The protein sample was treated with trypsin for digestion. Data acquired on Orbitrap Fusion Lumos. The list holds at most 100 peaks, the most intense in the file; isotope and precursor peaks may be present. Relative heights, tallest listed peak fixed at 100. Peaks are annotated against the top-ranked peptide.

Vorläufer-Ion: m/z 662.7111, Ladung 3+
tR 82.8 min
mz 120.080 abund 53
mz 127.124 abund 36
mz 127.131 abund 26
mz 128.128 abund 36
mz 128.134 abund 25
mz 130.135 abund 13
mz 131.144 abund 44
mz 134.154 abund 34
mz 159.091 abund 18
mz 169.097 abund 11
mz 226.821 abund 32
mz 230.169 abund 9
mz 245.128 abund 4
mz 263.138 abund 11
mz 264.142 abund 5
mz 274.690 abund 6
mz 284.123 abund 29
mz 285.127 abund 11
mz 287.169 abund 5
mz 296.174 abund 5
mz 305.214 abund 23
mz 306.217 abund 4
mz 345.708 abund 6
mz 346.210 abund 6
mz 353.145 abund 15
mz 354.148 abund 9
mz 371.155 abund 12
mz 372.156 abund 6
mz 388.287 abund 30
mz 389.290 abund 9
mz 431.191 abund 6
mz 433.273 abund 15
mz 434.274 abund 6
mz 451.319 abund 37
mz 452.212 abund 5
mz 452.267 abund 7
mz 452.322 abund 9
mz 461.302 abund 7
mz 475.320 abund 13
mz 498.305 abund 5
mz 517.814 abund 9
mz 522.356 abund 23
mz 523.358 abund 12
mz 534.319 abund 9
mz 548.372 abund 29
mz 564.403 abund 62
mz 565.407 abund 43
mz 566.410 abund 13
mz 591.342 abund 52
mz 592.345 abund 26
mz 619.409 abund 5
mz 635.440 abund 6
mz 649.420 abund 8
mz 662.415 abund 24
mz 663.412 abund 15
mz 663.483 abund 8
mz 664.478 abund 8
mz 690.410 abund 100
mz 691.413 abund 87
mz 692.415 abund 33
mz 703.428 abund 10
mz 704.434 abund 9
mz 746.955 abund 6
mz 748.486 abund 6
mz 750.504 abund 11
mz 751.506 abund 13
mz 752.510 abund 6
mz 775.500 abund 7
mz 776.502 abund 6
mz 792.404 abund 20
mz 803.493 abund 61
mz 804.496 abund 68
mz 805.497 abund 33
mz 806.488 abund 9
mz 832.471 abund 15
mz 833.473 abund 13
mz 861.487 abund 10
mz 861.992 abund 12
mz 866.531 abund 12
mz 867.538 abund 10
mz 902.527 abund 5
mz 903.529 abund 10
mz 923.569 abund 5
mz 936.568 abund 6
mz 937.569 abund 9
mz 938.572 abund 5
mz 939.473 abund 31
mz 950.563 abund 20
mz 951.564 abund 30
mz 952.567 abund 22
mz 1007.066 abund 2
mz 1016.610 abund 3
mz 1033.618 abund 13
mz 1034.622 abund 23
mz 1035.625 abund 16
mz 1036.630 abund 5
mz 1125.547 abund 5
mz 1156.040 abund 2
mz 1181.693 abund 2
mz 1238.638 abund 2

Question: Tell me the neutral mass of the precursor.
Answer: Evaluating 3 × (m/z − 1.00728) gives 1985.111 Da.

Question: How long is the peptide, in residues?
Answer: The peptide has 11 residues.

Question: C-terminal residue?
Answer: Lysine (K)

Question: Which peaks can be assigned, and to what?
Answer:
y1 +K[TMTpro] 451.319
y2 +P 548.372
y2++ 274.690
y3 +T 649.420
y4 +V 748.486
b4 792.404
b5 +F 939.473
b6 +W 1125.547
b7 +L 1238.638
imm F 120.080
imm W 159.091
cleaved tag 305.214
reporter ion 127.124
reporter ion 127.131
reporter ion 128.128
reporter ion 128.134
reporter ion 130.135
reporter ion 131.144
reporter ion 134.154
cleaved tag isotope 306.217
y1 isotope 452.322

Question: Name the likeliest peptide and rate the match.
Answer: [TMTpro]-EETQFWLVTPK[TMTpro]
Estimated confidence: 99%
Alternatives: -
Further peaks fit a co-eluting peptide: [TMTpro]-QTGVIFPADSVK[TMTpro]L, 3+, precursor 661.73. Ions: b2 534.319, y2 564.403, b3 591.342, b4 690.410, y4 750.504, b5 803.493, y6 936.568, b6 950.563, y7 1033.618